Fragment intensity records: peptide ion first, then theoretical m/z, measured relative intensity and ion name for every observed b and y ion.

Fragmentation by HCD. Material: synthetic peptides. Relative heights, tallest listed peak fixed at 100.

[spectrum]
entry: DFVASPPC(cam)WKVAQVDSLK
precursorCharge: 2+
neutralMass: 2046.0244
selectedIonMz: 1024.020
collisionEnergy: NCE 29
m/e                    RelativeIntensity [%]  Annotation
764.403                100                    y13 2+
362.171                24                     b3
263.103                21                     b2
807.919                19                     y14 2+
433.208                14                     b4
843.438                11                     y15 2+
1527.799               8                      y13
347.229                7                      y3
760.420                7                      y7
520.240                7                      b5
715.877                6                      y12 2+
1430.746               5                      y12
892.972                5                      y16 2+
859.488                5                      y8
462.256                4                      y4
147.113                4                      y1
987.583                4                      y9
689.383                3                      y6
561.324                3                      y5
260.197                3                      y2
1173.663               2                      y10
667.350                2                      y11 2+
617.293                2                      b6
1287.619               1                      b11
1333.693               1                      y11
1060.456               1                      b9
894.425                1                      b16 2+
1614.831               1                      y14

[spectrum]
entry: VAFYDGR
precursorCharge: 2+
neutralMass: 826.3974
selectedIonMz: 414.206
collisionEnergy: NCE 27
m/e                    RelativeIntensity [%]  Annotation
657.299                100                    y5
728.336                52                     y6
510.231                40                     y4
232.140                33                     y2
171.113                31                     b2
347.167                20                     y3
329.153                9                      y5 2+
318.181                3                      b3
175.119                2                      y1
364.672                1                      y6 2+
255.619                1                      y4 2+

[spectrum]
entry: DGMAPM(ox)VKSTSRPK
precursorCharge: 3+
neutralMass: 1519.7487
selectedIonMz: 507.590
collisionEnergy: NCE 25
m/e                    RelativeIntensity [%]  Annotation
609.337                100                    y11 2+
573.819                86                     y10 2+
674.857                24                     y12 2+
304.096                18                     b3
173.056                6                      b2
375.133                6                      b4
703.368                4                      y13 2+
525.292                2                      y9 2+
402.240                2                      y7 2+
487.299                1                      y4
902.542                1                      y8
244.166                1                      y2
803.473                1                      y7
451.775                1                      y8 2+
588.346                1                      y5
147.113                1                      y1
639.302                1                      b12 2+
472.186                1                      b5

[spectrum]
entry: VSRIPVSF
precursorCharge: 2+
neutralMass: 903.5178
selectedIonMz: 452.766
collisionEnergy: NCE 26
m/e                    RelativeIntensity [%]  Annotation
652.414                100                    b6
253.118                72                     y2
166.086                47                     y1
739.446                47                     b7
277.176                19                     b5 2+
456.293                14                     b4
370.227                12                     b7 2+
805.457                10                     y7
449.239                7                      y4
326.711                6                      b6 2+
343.209                4                      b3
718.425                3                      y6
553.346                3                      b5
187.108                2                      b2
562.324                1                      y5
228.650                1                      b4 2+
352.187                1                      y3

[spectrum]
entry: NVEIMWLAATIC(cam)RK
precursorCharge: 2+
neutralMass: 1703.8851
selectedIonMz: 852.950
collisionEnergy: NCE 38
m/e                    RelativeIntensity [%]  Annotation
343.161                100                    b3
214.119                72                     b2
1118.614               62                     y9
819.451                59                     y7
932.535                45                     y8
1249.654               38                     y10
748.413                27                     y6
147.113                26                     y1
456.245                25                     b4
1491.781               16                     y12
1362.738               9                      y11
677.376                9                      y5

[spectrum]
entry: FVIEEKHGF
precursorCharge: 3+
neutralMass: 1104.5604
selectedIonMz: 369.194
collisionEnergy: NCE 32
m/e                    RelativeIntensity [%]  Annotation
360.167                100                    y3
746.347                53                     y6
617.304                22                     y5
430.219                15                     y7 2+
166.086                15                     y1
488.262                14                     y4
247.144                11                     b2
223.108                10                     y2
859.431                9                      y7
618.313                7                      b5
489.271                3                      b4
373.677                3                      y6 2+
479.753                1                      y8 2+
309.156                1                      y5 2+
244.634                1                      y4 2+